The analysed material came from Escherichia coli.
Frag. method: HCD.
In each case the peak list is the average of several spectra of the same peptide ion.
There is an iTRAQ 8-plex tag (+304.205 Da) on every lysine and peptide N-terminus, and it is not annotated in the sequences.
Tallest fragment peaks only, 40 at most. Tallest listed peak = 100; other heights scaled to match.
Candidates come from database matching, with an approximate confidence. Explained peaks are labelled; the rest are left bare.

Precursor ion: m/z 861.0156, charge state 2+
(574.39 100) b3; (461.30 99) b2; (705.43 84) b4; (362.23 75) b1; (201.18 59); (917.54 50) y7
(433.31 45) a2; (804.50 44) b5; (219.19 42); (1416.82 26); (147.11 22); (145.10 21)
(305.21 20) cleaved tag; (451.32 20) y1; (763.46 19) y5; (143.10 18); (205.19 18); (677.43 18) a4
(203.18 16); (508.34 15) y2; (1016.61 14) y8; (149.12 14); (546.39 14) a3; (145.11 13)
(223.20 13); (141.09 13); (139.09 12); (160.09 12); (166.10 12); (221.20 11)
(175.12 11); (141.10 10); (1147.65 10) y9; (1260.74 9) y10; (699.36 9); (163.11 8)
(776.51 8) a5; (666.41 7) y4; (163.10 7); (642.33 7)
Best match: GVLMVGPPGTGK
ID confidence: 99%
Modified residues: only the fixed ones; Calculated mass: 1720.0167 Da; Bond coverage: 9 of 11; Taxon: Escherichia coli; Residues whose order the peaks leave open: G6-P7, G9-T10